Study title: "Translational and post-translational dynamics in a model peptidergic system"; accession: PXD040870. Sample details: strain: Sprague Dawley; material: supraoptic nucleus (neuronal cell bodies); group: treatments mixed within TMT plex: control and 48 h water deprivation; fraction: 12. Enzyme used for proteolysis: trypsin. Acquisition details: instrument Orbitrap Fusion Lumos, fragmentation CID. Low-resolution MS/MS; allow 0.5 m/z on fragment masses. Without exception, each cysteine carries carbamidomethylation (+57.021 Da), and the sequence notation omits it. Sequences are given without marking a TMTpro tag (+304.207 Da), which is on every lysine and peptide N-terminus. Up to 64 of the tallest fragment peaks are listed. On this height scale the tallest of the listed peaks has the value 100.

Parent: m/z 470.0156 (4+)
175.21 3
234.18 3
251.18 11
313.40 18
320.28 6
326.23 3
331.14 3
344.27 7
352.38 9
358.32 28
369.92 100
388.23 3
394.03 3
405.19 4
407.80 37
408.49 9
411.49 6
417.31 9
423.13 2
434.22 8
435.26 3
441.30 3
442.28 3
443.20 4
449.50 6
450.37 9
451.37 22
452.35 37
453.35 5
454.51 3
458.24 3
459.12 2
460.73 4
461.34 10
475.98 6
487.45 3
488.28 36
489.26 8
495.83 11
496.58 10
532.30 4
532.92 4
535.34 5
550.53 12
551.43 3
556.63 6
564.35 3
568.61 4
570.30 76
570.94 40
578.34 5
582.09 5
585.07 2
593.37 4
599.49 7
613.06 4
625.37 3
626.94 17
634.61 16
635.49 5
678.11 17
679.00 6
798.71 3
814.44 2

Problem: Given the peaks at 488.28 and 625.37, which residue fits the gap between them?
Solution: The difference is 137.09, which corresponds to histidine (H), residue mass 137.06.

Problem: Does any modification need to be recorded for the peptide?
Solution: Negative.

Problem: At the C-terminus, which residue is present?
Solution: The residue is arginine (R).

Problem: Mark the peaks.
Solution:
  369.92 y(6)^2
  570.30 b(7)^2
  407.80 b(4)^2
  488.28 y(4)
  358.32 b(3)^2
  313.40 y(5)^2
  626.94 b(8)^2
  550.53 a(2)
  417.31 y(3)
  489.26 y(4)+i
  578.34 b(2)
  532.30 y(9)^2
  625.37 y(5)
  175.21 y(1)
  814.44 b(4)

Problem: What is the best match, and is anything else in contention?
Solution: {"CIHVLPDLHALER": "99%"}

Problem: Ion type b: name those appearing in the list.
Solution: b2, b3, b4, b7 and b8.

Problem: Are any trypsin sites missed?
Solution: Count: 0.

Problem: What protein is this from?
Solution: NHL repeat containing 2 (Nhlrc2, A0ABK0M4I3), residues 93 to 105.